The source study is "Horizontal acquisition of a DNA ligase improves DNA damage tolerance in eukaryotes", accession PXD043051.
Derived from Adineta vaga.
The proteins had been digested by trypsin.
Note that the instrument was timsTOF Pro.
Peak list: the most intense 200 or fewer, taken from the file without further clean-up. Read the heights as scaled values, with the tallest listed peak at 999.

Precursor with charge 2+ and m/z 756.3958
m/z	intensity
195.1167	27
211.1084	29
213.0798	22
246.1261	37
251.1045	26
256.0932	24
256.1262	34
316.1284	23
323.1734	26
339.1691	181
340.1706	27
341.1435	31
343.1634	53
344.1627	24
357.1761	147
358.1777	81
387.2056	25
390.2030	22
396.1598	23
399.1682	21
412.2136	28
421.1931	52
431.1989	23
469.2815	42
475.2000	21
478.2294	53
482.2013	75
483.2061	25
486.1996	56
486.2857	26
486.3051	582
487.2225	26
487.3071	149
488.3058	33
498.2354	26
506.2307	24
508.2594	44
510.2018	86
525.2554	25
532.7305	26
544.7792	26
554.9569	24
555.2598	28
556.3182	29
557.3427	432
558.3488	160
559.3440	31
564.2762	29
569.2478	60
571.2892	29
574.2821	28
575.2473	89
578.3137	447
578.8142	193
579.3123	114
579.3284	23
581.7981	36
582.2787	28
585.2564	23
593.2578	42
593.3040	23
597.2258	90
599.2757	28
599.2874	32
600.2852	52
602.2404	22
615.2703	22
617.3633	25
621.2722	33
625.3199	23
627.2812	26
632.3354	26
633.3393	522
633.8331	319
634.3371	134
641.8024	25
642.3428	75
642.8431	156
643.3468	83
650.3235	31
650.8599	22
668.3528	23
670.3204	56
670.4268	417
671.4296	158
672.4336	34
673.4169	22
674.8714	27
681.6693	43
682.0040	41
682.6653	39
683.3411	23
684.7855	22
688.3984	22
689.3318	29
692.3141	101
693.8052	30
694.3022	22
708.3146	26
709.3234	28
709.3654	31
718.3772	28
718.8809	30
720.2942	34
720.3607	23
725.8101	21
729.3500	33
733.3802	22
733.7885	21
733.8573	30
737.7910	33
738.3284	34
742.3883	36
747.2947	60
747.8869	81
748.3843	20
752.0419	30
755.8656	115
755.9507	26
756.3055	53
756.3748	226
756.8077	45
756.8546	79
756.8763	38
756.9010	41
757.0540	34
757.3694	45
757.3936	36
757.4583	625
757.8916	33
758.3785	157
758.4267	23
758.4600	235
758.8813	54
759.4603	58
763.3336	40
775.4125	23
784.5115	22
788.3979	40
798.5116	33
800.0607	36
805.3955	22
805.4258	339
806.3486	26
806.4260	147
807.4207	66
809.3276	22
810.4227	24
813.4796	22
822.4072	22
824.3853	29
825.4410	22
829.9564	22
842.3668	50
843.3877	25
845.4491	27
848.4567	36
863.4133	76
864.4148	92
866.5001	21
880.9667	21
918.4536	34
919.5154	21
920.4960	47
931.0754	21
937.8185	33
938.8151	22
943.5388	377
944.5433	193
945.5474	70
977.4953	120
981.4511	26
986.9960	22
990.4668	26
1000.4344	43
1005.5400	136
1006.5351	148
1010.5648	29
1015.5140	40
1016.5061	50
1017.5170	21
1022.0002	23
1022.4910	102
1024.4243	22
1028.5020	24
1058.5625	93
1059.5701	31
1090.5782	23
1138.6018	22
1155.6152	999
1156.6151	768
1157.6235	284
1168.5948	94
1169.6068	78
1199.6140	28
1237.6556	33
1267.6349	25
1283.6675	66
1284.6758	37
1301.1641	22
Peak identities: 486.3051 -> y4; 557.3427 -> y5 +A; 670.4268 -> y6 +L; 943.5388 -> y8 +WS; 1058.5625 -> y9 +D; 1155.6152 -> y10 +P; 578.3137 -> y10 2+; 1283.6675 -> y11 +Q; 642.3428 -> y11 2+; 357.1761 -> b3 +EVQ; 842.3668 -> b7; 469.2815 -> y4-NH3; 1138.6018 -> y10-NH3; 633.3393 -> y11-H2O 2+; 633.8331 -> y11-NH3 2+; 211.1084 -> b2-H2O; 339.1691 -> b3-H2O; 747.8869 -> parent-NH3 2+; 341.1435 -> int QPD; 387.2056 -> int WSL; 399.1682 -> int PDW; 486.1996 -> int PDWS; 599.2874 -> int PDWSL; 670.3204 -> int PDWSLA; 340.1706 -> b3-H2O 13C; 487.3071 -> y4 13C; 488.3058 -> y4 13C2; 558.3488 -> y5 13C; 578.8142 -> y10 2+ 13C; 579.3123 -> y10 2+ 13C2; 634.3371 -> y11-NH3 2+ 13C; 671.4296 -> y6 13C; 672.4336 -> y6 13C2; 748.3843 -> parent-NH3 2+ 13C; 944.5433 -> y8 13C; 945.5474 -> y8 13C2; 1059.5701 -> y9 13C; 1156.6151 -> y10 13C; 1157.6235 -> y10 13C2; 1284.6758 -> y11 13C
Sequence: EVQPDWSLAPTLR (prob. 99%)
Monoisotopic mass: 1510.7780 Da | Explained intensity: 50% | Cleavages seen: 7 of 12